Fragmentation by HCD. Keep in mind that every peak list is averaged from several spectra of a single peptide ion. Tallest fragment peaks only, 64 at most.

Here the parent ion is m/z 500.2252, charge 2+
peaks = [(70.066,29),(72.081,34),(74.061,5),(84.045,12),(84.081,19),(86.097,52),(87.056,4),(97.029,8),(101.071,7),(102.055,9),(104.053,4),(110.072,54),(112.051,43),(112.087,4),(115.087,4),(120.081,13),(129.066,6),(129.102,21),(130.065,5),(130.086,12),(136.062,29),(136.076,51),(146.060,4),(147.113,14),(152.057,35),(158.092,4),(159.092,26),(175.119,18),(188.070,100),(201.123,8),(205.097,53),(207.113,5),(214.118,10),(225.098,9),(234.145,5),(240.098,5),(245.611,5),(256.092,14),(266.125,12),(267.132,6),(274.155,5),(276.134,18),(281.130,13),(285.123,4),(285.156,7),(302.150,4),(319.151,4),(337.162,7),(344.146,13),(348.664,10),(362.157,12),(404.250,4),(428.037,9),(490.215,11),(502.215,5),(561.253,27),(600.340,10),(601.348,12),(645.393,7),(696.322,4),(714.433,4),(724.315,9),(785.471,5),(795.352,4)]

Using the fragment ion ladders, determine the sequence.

The uncharged mass of the precursor at m/z 500.2252 (2+) is 998.436 Da.

b ions in order from the N-terminus, measured from a proton (1.007):
b2 225.098: +224.091 = a gap, perhaps H + S
b3 362.157: +137.059 = H
b4 490.215: +128.058 = Q
b5 561.253: +71.038 = A
b6 724.315: +163.062 = Y
b7 795.352: +71.037 = A
Gap between the last b ion and the whole peptide (MH+, less water): 186.08 = W

That gives {224.091}HQAYAW; these steps do not settle the rest.

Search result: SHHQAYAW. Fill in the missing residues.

Gap 224.091 -> SH (224.091)
Peptide mass: 998.436 Da (calculated).

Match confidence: almost certain, 99%
Fragment ions: imm H 110.07; y1 205.10; imm Y 136.08; b5 561.25; imm W 159.09; y2 276.13; b5(2+) 281.13; b3-18 344.15; b3 362.16; imm Q-17 84.05; b4 490.22; b6 724.32; b2 225.10; internal-HQA 337.16; imm Q 101.07; b4(2+) 245.61; b7 795.35; a6 696.32